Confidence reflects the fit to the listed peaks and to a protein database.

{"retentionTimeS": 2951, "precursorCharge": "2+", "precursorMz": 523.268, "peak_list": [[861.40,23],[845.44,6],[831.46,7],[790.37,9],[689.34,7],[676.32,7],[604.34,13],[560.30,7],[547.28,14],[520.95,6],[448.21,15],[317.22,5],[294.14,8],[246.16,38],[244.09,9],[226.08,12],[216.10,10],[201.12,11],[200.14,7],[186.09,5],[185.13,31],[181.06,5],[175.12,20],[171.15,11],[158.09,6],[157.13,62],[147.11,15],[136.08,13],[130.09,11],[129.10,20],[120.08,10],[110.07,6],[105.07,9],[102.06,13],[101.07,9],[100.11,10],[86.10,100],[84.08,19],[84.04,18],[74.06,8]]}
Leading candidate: AIANEVSDAR
Match probability: 99%
Runners-up: nothing close
Modifications: none; Molecular formula: C42H72N14O17; Calculated monoisotopic mass: 1044.5200 Da; Backbone bonds with an ion: 7 of 9; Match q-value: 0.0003; Neutral mass: 1044.521 Da
Peak assignments:
84.04	E-H2O immonium
86.10	L/I immonium
102.06	E immonium
157.13	a2+
158.09	y1-NH3+
175.12	y1+
185.13	b2+
186.09	internal-AN
216.10	internal-NE-CO
226.08	internal-NE-H2O
244.09	internal-NE
246.16	y2+
448.21	y4+
547.28	y5+
676.32	y6+
790.37	y7+
861.40	y8+

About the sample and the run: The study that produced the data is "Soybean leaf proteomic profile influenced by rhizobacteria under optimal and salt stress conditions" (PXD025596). Species sampled: Glycine max. Recorded for this sample: material: leaf; setting: growth chamber, vermiculite; time: 28 days after planting. The protease here was trypsin. Mass spectrometer: Q Exactive HF.